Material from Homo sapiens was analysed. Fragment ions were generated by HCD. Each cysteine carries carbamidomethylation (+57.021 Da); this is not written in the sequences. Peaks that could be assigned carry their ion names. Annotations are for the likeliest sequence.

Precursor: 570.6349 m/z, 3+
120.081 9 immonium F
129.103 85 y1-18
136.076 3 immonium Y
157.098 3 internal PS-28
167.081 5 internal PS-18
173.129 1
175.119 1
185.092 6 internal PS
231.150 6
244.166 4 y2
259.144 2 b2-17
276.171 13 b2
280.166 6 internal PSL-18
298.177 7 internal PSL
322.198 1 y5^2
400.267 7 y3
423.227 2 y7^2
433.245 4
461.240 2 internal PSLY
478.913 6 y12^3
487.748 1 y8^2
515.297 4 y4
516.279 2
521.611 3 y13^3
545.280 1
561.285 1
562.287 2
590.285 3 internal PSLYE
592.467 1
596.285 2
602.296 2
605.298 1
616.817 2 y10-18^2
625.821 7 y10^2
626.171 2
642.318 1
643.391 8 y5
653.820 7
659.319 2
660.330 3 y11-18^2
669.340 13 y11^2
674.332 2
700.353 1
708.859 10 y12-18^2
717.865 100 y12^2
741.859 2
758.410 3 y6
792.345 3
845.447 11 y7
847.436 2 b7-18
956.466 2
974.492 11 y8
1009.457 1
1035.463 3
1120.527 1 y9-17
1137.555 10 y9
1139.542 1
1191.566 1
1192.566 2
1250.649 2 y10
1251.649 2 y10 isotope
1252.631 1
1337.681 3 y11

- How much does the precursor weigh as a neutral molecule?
  1708.883 Da, found by subtracting 1.00728 from the m/z and multiplying the difference by 3.

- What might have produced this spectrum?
  FKPSLYESDKDRPK (confident)